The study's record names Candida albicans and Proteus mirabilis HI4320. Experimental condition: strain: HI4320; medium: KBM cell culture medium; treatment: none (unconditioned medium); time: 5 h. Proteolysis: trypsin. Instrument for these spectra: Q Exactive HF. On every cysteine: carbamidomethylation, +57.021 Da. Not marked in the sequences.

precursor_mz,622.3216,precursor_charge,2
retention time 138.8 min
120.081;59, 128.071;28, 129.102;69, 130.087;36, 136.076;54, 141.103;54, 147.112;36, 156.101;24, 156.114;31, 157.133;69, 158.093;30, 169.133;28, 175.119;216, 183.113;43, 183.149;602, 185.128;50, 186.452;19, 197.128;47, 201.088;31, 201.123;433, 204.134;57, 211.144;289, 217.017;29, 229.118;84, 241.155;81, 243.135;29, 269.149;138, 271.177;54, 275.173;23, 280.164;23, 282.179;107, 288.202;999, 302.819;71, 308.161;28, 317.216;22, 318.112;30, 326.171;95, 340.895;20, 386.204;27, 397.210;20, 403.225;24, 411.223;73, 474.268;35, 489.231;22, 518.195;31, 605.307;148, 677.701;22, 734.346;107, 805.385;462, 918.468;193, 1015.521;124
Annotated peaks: y1 +R (175.12); y2 +I (288.20); y3 +D (403.23); y4 +A (474.27); y5 +M (605.31); y6 +E (734.35); y7 +A (805.39); y8 +L (918.47); y9 +P (1015.52); b2 +DL (229.12); b3 +P (326.17); y1-NH3 (158.09); y2-NH3 (271.18); y3-NH3 (386.20); b3-H2O (308.16); a2 (201.12); LA-CO internal (157.13); LP-CO internal (183.15); LA internal (185.13); AE internal (201.09); LP internal (211.14); PLA internal (282.18); MAD internal (318.11); PLAE internal (411.22)
Likeliest peptide: DLPLAEMADIR
Certainty: 0.99
Other candidates: -
Formula: C53H90N14O18S | Matched intensity: 79% | Bonds covered: 9 of 10 | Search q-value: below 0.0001 | Residues the ladder does not order: D1-L2